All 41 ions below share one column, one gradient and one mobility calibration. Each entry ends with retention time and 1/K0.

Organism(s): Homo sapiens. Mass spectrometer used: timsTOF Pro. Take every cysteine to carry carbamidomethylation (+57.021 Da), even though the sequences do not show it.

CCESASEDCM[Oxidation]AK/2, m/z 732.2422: 11.4 min, 1/K0 0.948
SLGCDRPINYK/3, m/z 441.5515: 28.1 min, 1/K0 0.773
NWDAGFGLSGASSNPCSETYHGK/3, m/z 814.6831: 54.4 min, 1/K0 0.935
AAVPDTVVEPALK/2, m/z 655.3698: 52.3 min, 1/K0 1.003
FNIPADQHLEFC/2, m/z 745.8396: 67.9 min, 1/K0 1.005
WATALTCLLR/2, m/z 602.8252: 75.9 min, 1/K0 0.903
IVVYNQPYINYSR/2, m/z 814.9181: 55.1 min, 1/K0 1.058
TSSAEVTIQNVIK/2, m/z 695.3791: 54.3 min, 1/K0 0.974
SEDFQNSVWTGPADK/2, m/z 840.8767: 51.9 min, 1/K0 1.045
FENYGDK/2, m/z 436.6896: 17.8 min, 1/K0 0.792
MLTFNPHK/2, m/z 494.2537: 30.7 min, 1/K0 0.820
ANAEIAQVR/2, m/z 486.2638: 24.6 min, 1/K0 0.830
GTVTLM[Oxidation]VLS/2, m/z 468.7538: 47.2 min, 1/K0 0.804
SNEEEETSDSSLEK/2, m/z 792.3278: 22.9 min, 1/K0 1.017
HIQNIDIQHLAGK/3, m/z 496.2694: 40.1 min, 1/K0 0.805
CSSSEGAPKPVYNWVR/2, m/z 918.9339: 43.3 min, 1/K0 1.151
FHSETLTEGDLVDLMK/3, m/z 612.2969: 71.7 min, 1/K0 0.914
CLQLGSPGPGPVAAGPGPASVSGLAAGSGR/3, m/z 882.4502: 68.8 min, 1/K0 1.020
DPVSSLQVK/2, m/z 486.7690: 38.6 min, 1/K0 0.832
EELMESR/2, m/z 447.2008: 22.1 min, 1/K0 0.819
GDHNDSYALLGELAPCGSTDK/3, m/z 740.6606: 64.0 min, 1/K0 0.897
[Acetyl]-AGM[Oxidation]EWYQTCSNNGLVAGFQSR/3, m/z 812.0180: 57.8 min, 1/K0 0.920
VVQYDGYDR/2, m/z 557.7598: 29.0 min, 1/K0 0.887
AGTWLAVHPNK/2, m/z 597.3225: 34.7 min, 1/K0 0.927
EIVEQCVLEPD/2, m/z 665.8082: 59.4 min, 1/K0 0.962
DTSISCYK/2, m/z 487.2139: 25.3 min, 1/K0 0.817
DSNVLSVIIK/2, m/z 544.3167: 72.6 min, 1/K0 0.873
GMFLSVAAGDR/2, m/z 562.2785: 54.4 min, 1/K0 0.898
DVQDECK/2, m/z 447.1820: 1.6 min, 1/K0 0.772
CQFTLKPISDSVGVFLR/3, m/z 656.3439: 84.1 min, 1/K0 0.874
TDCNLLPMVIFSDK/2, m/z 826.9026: 90.0 min, 1/K0 1.067
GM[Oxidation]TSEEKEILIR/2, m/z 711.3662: 32.6 min, 1/K0 1.036
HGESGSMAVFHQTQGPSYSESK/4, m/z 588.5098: 34.3 min, 1/K0 0.847
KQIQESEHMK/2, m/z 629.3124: 0.1 min, 1/K0 0.931
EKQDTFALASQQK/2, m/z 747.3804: 28.9 min, 1/K0 1.010
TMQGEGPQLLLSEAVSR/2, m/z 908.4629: 72.2 min, 1/K0 1.142
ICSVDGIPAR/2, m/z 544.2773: 37.7 min, 1/K0 0.870
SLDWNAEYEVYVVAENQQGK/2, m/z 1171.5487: 79.1 min, 1/K0 1.258
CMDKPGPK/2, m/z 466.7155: 1.0 min, 1/K0 0.820
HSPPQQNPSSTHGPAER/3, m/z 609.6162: 13.3 min, 1/K0 0.842
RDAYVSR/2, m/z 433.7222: 0.3 min, 1/K0 0.795